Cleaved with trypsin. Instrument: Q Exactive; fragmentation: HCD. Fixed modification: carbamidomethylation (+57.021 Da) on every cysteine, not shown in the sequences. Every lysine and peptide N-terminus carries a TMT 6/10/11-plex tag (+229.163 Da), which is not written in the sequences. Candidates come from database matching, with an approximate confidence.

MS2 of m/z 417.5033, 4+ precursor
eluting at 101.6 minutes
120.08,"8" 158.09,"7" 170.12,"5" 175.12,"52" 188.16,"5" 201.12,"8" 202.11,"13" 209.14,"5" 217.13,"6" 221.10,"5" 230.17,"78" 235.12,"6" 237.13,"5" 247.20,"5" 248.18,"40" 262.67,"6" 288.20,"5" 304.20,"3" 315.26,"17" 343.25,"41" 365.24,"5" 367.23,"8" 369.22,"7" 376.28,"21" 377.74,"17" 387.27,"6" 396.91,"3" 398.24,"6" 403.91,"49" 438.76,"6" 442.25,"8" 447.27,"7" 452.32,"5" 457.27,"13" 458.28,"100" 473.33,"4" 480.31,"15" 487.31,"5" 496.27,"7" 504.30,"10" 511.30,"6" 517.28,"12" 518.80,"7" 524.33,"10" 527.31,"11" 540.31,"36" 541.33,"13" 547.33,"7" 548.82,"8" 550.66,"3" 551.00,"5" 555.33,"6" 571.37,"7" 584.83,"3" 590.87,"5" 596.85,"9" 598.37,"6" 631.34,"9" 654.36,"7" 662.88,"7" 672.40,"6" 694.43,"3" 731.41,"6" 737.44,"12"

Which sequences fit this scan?
1. IDLGERPVVQRR [confident]

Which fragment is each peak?
158.09: y(1)-NH3, 175.12: y(1), 230.17: cleaved tag, 304.20: y(7)^3, 315.26: a(1), 343.25: b(1), 369.22: y(6)-NH3^2, 377.74: y(6)^2, 403.91: y(10)^3, 442.25: y(11)^3, 447.27: y(7)-NH3^2, 457.27: b(6)^2, 458.28: b(2), 511.30: y(8)-H2O^2, 540.31: y(9)-NH3^2, 548.82: y(9)^2, 555.33: b(8)^2, 571.37: b(3), 596.85: y(10)-NH3^2, 654.36: y(11)-NH3^2, 662.88: y(11)^2, 737.44: y(6)-NH3

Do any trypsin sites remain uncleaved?
Cleavage was missed after R11, for a total of 1.

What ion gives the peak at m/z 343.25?
The signal at m/z 343.25 is annotated b(1): the first residue (I), charge 1+.